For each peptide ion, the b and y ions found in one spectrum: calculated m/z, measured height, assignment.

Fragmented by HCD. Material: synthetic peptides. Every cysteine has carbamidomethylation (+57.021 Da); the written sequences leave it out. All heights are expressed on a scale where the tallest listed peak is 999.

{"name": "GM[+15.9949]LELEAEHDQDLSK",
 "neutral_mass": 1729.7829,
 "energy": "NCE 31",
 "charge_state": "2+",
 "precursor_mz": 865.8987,
 "mz": [147.113, 205.064, 234.145, 318.148, 347.229, 447.191, 462.256, 521.744, 560.275, 586.265, 590.314, 642.807, 689.317, 705.341, 707.328, 760.355, 763.870, 842.400, 889.397, 971.443, 1026.456, 1042.480, 1141.483, 1171.523, 1269.542, 1284.607, 1384.568, 1413.649, 1497.653, 1526.733],
 "I": [214, 999, 530, 428, 285, 306, 122, 20, 112, 51, 275, 143, 61, 306, 173, 51, 296, 520, 20, 347, 71, 683, 71, 540, 20, 459, 92, 163, 51, 92],
 "label": ["y1", "b2", "y2", "b3", "y3", "b4", "y4", "y9++", "b5", "y10++", "y5", "y11++", "b6", "y6", "y12++", "b7", "y13++", "y7", "b8", "y8", "b9", "y9", "b10", "y10", "b11", "y11", "b12", "y12", "b13", "y13"]}

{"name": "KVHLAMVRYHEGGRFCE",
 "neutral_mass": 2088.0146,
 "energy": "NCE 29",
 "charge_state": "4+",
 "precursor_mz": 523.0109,
 "mz": [148.060, 228.171, 239.660, 275.179, 308.091, 365.230, 412.566, 427.677, 455.580, 474.587, 478.314, 496.206, 537.910, 545.628, 549.351, 549.816, 575.605, 618.345, 621.291, 647.994, 654.314, 655.788, 668.282, 705.323, 711.377, 725.304, 770.843, 806.361, 854.346, 862.903],
 "I": [140, 40, 20, 50, 30, 110, 50, 20, 120, 30, 30, 10, 60, 10, 20, 20, 140, 180, 999, 60, 400, 30, 40, 120, 20, 250, 230, 420, 90, 270],
 "label": ["y1", "b2", "b4++", "b5++", "y2", "b3", "b10+++", "y7++", "b11+++", "b12+++", "b4", "y8++", "y13+++", "b14+++", "b5", "b9++", "y14+++", "b10++", "y15+++", "b16+++", "y16+++", "y10++", "y5", "y11++", "b12++", "y6", "y12++", "y13++", "y7", "y14++"]}

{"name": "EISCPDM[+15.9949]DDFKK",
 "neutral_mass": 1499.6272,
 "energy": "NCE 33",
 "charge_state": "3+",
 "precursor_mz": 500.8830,
 "mz": [147.113, 243.134, 275.208, 400.186, 422.276, 457.700, 506.226, 537.303, 586.242, 587.249, 629.758, 652.330, 799.365, 914.392, 1011.445],
 "I": [170, 40, 50, 30, 130, 50, 999, 60, 140, 20, 80, 50, 80, 100, 330],
 "label": ["y1", "b2", "y2", "y6++", "y3", "y7++", "y8++", "y4", "y9++", "b5", "y10++", "y5", "y6", "y7", "y8"]}

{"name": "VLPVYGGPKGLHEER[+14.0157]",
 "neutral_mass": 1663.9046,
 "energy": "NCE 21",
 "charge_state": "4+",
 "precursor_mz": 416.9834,
 "mz": [213.160, 419.551, 447.220, 452.574, 484.925, 518.780, 522.619, 547.291, 628.823, 678.357],
 "I": [80, 30, 10, 30, 999, 10, 20, 50, 310, 60],
 "label": ["b2", "y11+++", "y3", "y12+++", "y13+++", "y9++", "y14+++", "y10++", "y11++", "y12++"]}